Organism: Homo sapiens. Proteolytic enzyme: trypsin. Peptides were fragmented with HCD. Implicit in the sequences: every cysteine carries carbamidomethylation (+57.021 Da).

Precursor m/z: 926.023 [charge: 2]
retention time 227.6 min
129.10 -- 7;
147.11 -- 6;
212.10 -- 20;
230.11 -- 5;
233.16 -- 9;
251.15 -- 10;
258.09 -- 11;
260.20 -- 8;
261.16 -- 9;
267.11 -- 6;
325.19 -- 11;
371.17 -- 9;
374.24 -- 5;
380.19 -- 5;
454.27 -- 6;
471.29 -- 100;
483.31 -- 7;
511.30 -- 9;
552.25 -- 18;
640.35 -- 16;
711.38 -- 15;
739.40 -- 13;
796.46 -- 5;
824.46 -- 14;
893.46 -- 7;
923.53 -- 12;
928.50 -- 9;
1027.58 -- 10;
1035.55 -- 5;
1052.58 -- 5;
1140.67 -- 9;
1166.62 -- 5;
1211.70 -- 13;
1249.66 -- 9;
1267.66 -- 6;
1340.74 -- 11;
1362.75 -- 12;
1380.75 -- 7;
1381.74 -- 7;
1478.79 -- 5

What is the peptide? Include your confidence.
FILHEALVENTIPNIK [firm]

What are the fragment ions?
m/z 471.29: y4
m/z 212.10: PN internal
m/z 640.35: b5
m/z 711.38: b6
m/z 824.46: b7
m/z 739.40: b13++
m/z 1211.70: y11
m/z 923.53: b8
m/z 1362.75: b12-H2O
m/z 325.19: IPN internal
m/z 1340.74: y12
m/z 1027.58: y9
m/z 251.15: LH internal
m/z 511.30: b4
m/z 261.16: b2
m/z 1249.66: b11-H2O
m/z 928.50: y8
m/z 1140.67: y10
m/z 233.16: a2
m/z 260.20: y2
m/z 129.10: y1-H2O
m/z 1381.74: b12 iso1
m/z 1380.75: b12
m/z 483.31: a4
m/z 147.11: y1
m/z 1267.66: b11
m/z 267.11: HE internal
m/z 454.27: y4-NH3
m/z 1052.58: b9
m/z 1166.62: b10
m/z 380.19: LHE internal
m/z 374.24: b3